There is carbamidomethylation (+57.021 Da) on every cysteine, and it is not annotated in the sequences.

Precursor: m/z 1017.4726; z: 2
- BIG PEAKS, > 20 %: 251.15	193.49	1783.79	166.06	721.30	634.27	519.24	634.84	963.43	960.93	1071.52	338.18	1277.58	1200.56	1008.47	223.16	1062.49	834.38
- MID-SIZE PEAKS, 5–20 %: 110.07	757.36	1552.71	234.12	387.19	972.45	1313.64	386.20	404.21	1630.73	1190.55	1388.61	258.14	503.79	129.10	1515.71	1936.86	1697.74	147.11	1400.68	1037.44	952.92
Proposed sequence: IHSGSFQSQVELSN[+0.9840]DQEK [0.99]
Molecular formula: C85H132N24O34 | Calculated mass: 2032.9338 Da | Mass error: -1.5 ppm | Share of listed intensity explained: 78% | Order not shown by the fragments: G4-S5, F6-Q7, Q16-E17
Marked peaks: imm(H) at 110.07, y1-H2O at 129.10, y1 at 147.11, a2 at 223.16, b2 at 251.15, y2-H2O at 258.14, b3 at 338.18, y3-H2O at 386.20, y3-NH3 at 387.19, y3 at 404.21, y4 at 519.24, y5 at 634.27, y6 at 721.30, b7 at 757.36, y7 at 834.38, y17 2+ at 960.93, y8 at 963.43, b9 at 972.45, precursor-H2O 2+ at 1008.47, y9 at 1062.49, b10 at 1071.52, y10 at 1190.55, b11 at 1200.56, y11 at 1277.58, b12 at 1313.64, y12-NH3 at 1388.61, b13 at 1400.68, b14 at 1515.71, y13 at 1552.71, b15 at 1630.73, y16 at 1783.79

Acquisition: The material is from Homo sapiens. Experimental condition: extract: depleted plasma, basic reversed-phase peptide fraction; fraction: 5. Proteolytic enzyme: trypsin. MS2 fragmentation method: HCD.